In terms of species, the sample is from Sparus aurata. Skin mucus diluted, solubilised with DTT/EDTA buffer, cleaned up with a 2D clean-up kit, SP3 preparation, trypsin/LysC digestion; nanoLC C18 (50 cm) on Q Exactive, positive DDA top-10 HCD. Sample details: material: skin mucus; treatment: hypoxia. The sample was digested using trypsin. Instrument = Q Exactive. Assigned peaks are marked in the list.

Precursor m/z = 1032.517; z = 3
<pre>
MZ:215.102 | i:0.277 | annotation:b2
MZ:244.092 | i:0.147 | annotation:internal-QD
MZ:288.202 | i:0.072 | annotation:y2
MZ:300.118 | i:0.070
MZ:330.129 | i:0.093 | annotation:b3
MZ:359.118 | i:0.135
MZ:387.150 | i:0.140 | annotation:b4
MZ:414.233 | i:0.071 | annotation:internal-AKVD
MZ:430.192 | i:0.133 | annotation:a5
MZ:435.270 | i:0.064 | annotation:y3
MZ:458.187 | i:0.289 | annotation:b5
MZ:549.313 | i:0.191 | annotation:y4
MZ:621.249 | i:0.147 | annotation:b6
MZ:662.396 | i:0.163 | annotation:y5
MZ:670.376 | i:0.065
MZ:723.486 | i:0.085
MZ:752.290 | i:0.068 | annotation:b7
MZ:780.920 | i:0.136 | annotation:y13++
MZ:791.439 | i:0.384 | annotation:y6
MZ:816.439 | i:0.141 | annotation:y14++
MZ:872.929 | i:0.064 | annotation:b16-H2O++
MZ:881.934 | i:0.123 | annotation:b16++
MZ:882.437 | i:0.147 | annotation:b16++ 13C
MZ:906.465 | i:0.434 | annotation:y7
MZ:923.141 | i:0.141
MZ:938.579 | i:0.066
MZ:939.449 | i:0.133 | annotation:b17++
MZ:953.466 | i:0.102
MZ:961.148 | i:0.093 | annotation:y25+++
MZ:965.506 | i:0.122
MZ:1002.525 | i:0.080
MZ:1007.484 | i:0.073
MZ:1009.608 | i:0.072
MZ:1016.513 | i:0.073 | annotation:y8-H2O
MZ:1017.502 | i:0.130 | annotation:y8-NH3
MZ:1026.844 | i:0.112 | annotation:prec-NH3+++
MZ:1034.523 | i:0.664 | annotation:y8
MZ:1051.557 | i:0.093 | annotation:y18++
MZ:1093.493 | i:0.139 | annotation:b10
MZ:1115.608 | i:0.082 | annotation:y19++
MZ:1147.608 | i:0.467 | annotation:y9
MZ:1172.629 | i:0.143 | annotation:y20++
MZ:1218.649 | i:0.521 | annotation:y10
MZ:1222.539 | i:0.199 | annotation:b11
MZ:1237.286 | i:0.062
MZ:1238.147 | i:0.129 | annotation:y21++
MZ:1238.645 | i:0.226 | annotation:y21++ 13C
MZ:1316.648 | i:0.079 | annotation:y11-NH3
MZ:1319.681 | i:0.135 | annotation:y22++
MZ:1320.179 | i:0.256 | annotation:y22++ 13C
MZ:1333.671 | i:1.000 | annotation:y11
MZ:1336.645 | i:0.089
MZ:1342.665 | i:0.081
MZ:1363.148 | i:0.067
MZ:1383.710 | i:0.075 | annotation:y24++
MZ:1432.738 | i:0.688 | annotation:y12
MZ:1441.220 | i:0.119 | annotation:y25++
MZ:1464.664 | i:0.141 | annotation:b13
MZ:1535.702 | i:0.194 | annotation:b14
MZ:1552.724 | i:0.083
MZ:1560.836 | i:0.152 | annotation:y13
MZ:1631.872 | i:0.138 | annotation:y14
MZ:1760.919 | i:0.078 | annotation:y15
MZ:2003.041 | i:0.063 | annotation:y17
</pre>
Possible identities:
- DVDGAYMNKVELEAKVDALQDEINFLR - confident
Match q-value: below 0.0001 | Protein match: Keratin 5 (LOC115584555, A0A671UA90) | Location: 266-292 | Taxon: Sparus aurata | Stretches of unproven order: D1-V2, L26-R27